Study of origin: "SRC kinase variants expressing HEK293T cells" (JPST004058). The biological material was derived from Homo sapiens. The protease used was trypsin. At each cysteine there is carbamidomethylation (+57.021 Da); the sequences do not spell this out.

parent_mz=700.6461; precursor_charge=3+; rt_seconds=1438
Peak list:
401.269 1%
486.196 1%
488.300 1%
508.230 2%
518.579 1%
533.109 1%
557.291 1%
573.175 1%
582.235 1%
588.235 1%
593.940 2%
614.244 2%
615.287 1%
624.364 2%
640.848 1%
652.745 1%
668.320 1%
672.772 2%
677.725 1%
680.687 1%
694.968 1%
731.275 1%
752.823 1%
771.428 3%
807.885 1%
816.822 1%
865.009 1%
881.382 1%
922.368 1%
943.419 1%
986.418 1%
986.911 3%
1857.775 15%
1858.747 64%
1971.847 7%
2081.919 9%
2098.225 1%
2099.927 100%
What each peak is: 533.11 int. ECY[+79.9663] | 624.36 y5 | 694.97 parent-17^3+ | 771.43 y6 | 816.82 y12^2+ | 986.42 y15^2+ | 986.91 y15^2+ 13C | 1858.75 y14 | 1971.85 y15 | 2099.93 parent
Rank 1: KLPEEEAECY[+79.9663]FHSRPK (highly likely, 90%)
Modified residues: phosphorylation on Y10
Precursor error: -0.9 ppm
Bonds covered: 5 of 15
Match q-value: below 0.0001
Protein match: Pyridoxine-5'-phosphate oxidase (PNPO, Q9NVS9)
Species: Homo sapiens
Precursor neutral mass: 2098.916 Da
Order not shown by the fragments: P3-E4, E5-Y10, H12-K16